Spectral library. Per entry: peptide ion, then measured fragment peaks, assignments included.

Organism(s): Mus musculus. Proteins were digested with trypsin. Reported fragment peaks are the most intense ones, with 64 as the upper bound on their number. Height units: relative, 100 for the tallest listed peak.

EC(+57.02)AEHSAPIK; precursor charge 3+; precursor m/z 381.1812
-----
100.076 / 6.0
101.072 / 10.6
102.055 / 19.5 (a1)
105.066 / 12.3
110.072 / 44.2 (immonium H)
117.102 / 7.6
120.081 / 15.9
129.066 / 60.8
129.102 / 100.0 (y1-H2O)
130.086 / 52.6 (y1-NH3)
136.076 / 16.4
143.118 / 77.6
145.097 / 6.4
147.113 / 73.0 (y1)
155.081 / 6.6
157.134 / 23.0
171.113 / 18.3
173.092 / 10.8
175.119 / 37.0
183.149 / 8.6
185.129 / 11.3
207.112 / 10.5
221.127 / 7.6
222.654 / 6.6
226.117 / 6.7
227.048 / 7.0
240.133 / 7.6
244.074 / 19.1
262.139 / 15.4
263.662 / 6.9
268.140 / 7.7
272.069 / 15.1 (b2-H2O)
286.655 / 6.2
311.171 / 7.7
315.202 / 10.3
326.692 / 17.4 (y6 2+)
335.505 / 8.3
345.216 / 13.4
357.250 / 18.6 (y3)
359.857 / 12.0
372.230 / 10.5
373.211 / 8.2
409.222 / 6.3
426.195 / 6.8
426.731 / 16.8 (y8 2+)
428.284 / 6.1 (y4)
460.790 / 6.5
462.256 / 15.8
463.253 / 6.4
478.202 / 6.2
486.244 / 6.6
496.215 / 8.0
503.293 / 19.3
506.750 / 6.8 (y9 2+)
515.320 / 13.2 (y5)
526.314 / 6.1
572.305 / 12.6
573.286 / 39.7
577.258 / 20.0
590.314 / 22.1
632.365 / 7.9
634.333 / 10.7
647.340 / 6.0
663.325 / 11.7
-----
Conf.: 99%

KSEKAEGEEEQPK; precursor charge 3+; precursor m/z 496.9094
-----
101.071 / 8.4 (immonium Q)
102.055 / 14.4 (immonium E)
129.066 / 4.0
129.091 / 5.2
129.102 / 100.0 (y1-H2O)
130.086 / 7.2 (y1-NH3)
147.113 / 11.8 (y1)
159.076 / 6.1 (internal-EG-CO)
171.112 / 4.5
187.070 / 7.8 (internal-EG)
189.086 / 6.4 (internal-SE-CO)
195.112 / 6.4
199.106 / 4.3 (b2-NH3)
201.087 / 3.8 (internal-AE)
217.081 / 3.8 (internal-SE)
219.619 / 3.9
226.154 / 18.3 (y2-H2O)
240.133 / 10.0
241.082 / 4.0 (internal-EE-H2O)
244.165 / 75.8 (y2)
255.139 / 4.5
258.107 / 5.3 (internal-EQ)
259.091 / 3.8 (internal-EE)
327.166 / 4.5 (b3-H2O)
329.180 / 4.7 (internal-EKA)
345.176 / 13.0 (b3)
354.214 / 6.8 (y3-H2O)
355.199 / 14.0 (y3-NH3)
362.201 / 4.7
369.140 / 6.6 (internal-EEQ-H2O)
372.221 / 6.8 (y3)
387.151 / 4.0 (internal-EEQ)
398.202 / 11.2
407.698 / 4.2
416.212 / 16.6 (internal-SEKA)
445.155 / 4.7 (internal-EGEE)
473.269 / 5.7 (b4)
478.837 / 6.4
485.231 / 13.3
486.216 / 3.9 (b9-NH3 2+)
491.235 / 44.1 (p-NH3 3+)
501.266 / 14.6 (y4)
545.255 / 10.4
550.741 / 4.1 (b10-NH3 2+)
559.250 / 7.9 (b10 2+)
563.767 / 5.5 (y10-H2O 2+)
572.776 / 21.9 (y10 2+)
612.301 / 4.3 (y5-H2O)
623.287 / 4.6 (b11 2+)
630.310 / 27.0 (y5)
671.809 / 8.1 (b12 2+)
680.814 / 63.5 (y12 2+)
685.807 / 7.0
759.349 / 8.3 (y6)
773.293 / 4.7
799.360 / 4.1
816.372 / 45.9 (y7)
817.365 / 7.0
859.412 / 4.3 (b8)
927.409 / 7.2 (y8-H2O)
945.421 / 24.4 (y8)
1016.452 / 31.5 (y9)
1117.476 / 7.8
1144.552 / 6.0 (y10)
-----
Conf.: 99%

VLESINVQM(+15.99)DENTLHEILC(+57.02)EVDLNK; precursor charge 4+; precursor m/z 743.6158
-----
101.071 / 14.2 (immonium Q)
102.055 / 25.4 (immonium E)
104.053 / 13.4 (immonium M)
110.072 / 18.0 (immonium H)
120.081 / 90.3
129.102 / 46.4 (y1-H2O)
136.076 / 43.9
147.113 / 21.5 (y1)
159.092 / 18.5
173.128 / 15.7
175.119 / 30.2
185.165 / 68.5 (a2)
186.124 / 33.5
197.128 / 12.8
199.180 / 22.0
201.123 / 30.4
213.160 / 38.3 (b2)
214.119 / 18.6
215.139 / 15.3
226.118 / 13.0
227.176 / 17.3
228.134 / 19.6
229.117 / 15.1
231.113 / 14.6
243.134 / 15.4
245.076 / 19.0
259.108 / 17.9
261.156 / 21.1 (y2)
312.155 / 16.6
346.140 / 13.9
361.184 / 35.4
369.223 / 12.7
388.150 / 15.4
474.264 / 31.7
489.267 / 15.4 (y4)
497.320 / 100.0
503.176 / 49.8
543.334 / 19.4
584.830 / 12.0
588.336 / 15.2 (y5)
637.330 / 92.5
656.368 / 14.6 (b6)
657.369 / 27.9
717.378 / 17.5 (y6)
733.281 / 43.0
736.399 / 51.7
832.346 / 16.5
837.447 / 78.4
877.395 / 17.7
884.498 / 26.3
909.408 / 20.7
913.502 / 17.0
971.468 / 18.1 (y16 2+)
984.512 / 24.0
990.482 / 15.6
999.516 / 33.8
1008.530 / 18.7
1013.510 / 12.8
1018.536 / 13.7
1044.989 / 15.4 (y17 2+)
1045.463 / 15.7
1099.553 / 23.5
1100.512 / 17.3
1369.678 / 12.2 (y11)
-----
Conf.: 99%

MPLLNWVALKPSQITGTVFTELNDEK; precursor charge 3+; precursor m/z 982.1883
-----
104.053 / 19.3 (immonium M)
110.071 / 11.2
120.081 / 30.0 (immonium F)
129.102 / 58.1 (y1-H2O)
136.076 / 18.3
138.054 / 9.3
147.113 / 16.4 (y1)
159.091 / 13.8 (immonium W)
175.119 / 13.3
183.149 / 28.0 (internal-PL-CO)
201.105 / 11.8 (a2)
201.123 / 9.7 (internal-TV)
211.144 / 29.8 (internal-PL)
215.138 / 9.2 (internal-IT)
228.134 / 11.9 (internal-LN)
229.099 / 13.5 (b2)
242.150 / 9.1 (internal-QI)
258.144 / 12.4 (y2-H2O)
276.155 / 14.3 (y2)
295.139 / 9.0 (internal-PSQ-H2O)
301.129 / 13.6 (internal-NW)
308.197 / 11.5
313.149 / 18.8 (internal-PSQ)
313.221 / 9.1 (internal-ALK)
324.229 / 22.0 (internal-PLL)
341.217 / 9.4 (internal-LLN)
342.184 / 70.5 (b3)
355.235 / 11.2
400.198 / 14.1 (internal-NWV)
412.254 / 11.5
426.231 / 11.6 (internal-PSQI)
427.272 / 12.0 (a4)
438.272 / 10.0 (internal-PLLN)
455.267 / 15.7 (b4)
471.233 / 11.0 (internal-NWVA)
497.340 / 12.8
505.225 / 15.8 (y4)
525.336 / 16.4
554.330 / 9.1
569.309 / 14.8 (b5)
584.310 / 10.8
618.309 / 21.7 (y5)
747.345 / 15.3 (y6)
755.390 / 11.7 (b6)
848.397 / 23.0 (y7)
854.455 / 9.1 (b7)
908.489 / 9.2
925.510 / 31.8
954.501 / 11.5
995.467 / 43.6 (y8)
1038.578 / 11.5 (b9)
1046.048 / 10.9 (y19 2+)
1094.535 / 17.5 (y9)
1095.572 / 15.6 (y20 2+)
1188.622 / 11.2 (y21 2+)
1245.649 / 13.6 (y22 2+)
1252.611 / 28.2 (y11)
1324.733 / 42.4
1325.731 / 100.0
1353.653 / 38.4 (y12)
1466.727 / 11.5 (y13)
1495.831 / 15.2
1542.820 / 17.2
1778.894 / 37.3 (y16)
-----
Conf.: 99%

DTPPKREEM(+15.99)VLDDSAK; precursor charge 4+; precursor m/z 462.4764
-----
126.055 / 17.4
129.066 / 7.9
129.102 / 32.6 (y1-H2O)
130.086 / 23.7 (y1-NH3)
144.065 / 56.7
147.112 / 35.9 (y1)
171.076 / 9.5
181.097 / 4.1
189.087 / 74.6 (a2)
200.140 / 4.7 (y2-H2O)
213.245 / 4.3
217.082 / 35.4 (b2)
218.150 / 20.3 (y2)
231.061 / 9.6 (internal-DD)
300.083 / 9.3 (internal-DDS-H2O)
305.182 / 36.0 (y3)
318.092 / 6.5 (internal-DDS)
340.168 / 4.7
340.505 / 6.4
364.196 / 4.7
371.120 / 7.9
385.193 / 5.9
396.721 / 7.9
410.719 / 15.8
420.208 / 29.5 (y4)
429.726 / 4.1
442.717 / 55.1
446.256 / 15.3
460.252 / 14.1
478.255 / 47.6
483.242 / 4.1
492.251 / 47.7
493.247 / 11.0
506.767 / 4.5
517.225 / 6.3 (y5-H2O)
518.218 / 5.1
518.756 / 5.3
522.942 / 12.6
534.793 / 5.8
535.234 / 100.0 (y5)
541.749 / 9.3 (b9-H2O 2+)
542.763 / 6.7
544.273 / 26.4 (y14 3+)
548.795 / 6.1
550.754 / 8.3 (b9 2+)
568.295 / 5.5
577.287 / 9.1
586.289 / 19.7
591.285 / 5.7 (b10-H2O 2+)
591.787 / 7.7 (b10-H2O 2+ M+1)
600.284 / 7.0 (b10 2+)
606.304 / 4.6
630.302 / 4.2 (y6-H2O)
631.818 / 5.6
648.318 / 19.7 (y6)
735.382 / 19.0 (y13-CH4SO 2+)
758.378 / 4.6 (y13-H2O 2+)
767.381 / 16.5 (y13 2+)
767.875 / 19.0
787.376 / 9.9 (internal-PKREEM(+15.99))
820.432 / 4.5
884.426 / 6.7
886.438 / 7.2
983.494 / 8.4
-----
Conf.: 99%